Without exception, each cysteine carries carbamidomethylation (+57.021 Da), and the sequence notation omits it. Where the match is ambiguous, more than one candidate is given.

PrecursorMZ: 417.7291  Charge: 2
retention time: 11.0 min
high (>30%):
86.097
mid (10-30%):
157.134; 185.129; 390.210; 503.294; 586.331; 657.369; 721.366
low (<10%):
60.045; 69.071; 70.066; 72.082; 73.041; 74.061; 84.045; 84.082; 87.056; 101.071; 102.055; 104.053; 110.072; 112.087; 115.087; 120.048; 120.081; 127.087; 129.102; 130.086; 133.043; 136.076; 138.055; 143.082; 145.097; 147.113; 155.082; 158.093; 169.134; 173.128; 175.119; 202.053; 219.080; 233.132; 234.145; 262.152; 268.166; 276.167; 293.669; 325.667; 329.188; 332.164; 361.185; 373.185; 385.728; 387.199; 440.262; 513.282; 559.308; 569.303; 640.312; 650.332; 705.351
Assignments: 86.097: immonium L/I; 157.134: a2; 503.294: y4; 657.369: y6-CH4SO; 586.331: y5-CH4SO; 185.129: b2; 721.366: y6; 390.210: y3; 650.332: y5; 175.119: y1; 329.188: y6-CH4SO(2+); 293.669: y5-CH4SO(2+); 219.080: internal-AM[Oxidation]; 262.152: y2; 385.728: prec-CH4SO(2+); 332.164: b3; 104.053: immonium M; 325.667: y5(2+); 84.045: immonium Q-NH3; 361.185: y6(2+); 101.071: immonium Q; 373.185: y3-NH3; 112.087: immonium R-NH3; 158.093: y1-NH3; 268.166: b3-CH4SO; 60.045: immonium S
Call: IAM[Oxidation]IQSR - 0.99
Elemental formula: C34H63N11O11S; Calculated monoisotopic mass: 833.4429 Da; Precursor mass error: +0.9 ppm; Explained intensity: 75%; Bonds covered: 6 of 6; Observed mass: 833.444 Da; Order not shown by the fragments: none

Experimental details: The protease used was trypsin. The technique used to fragment the peptides was HCD.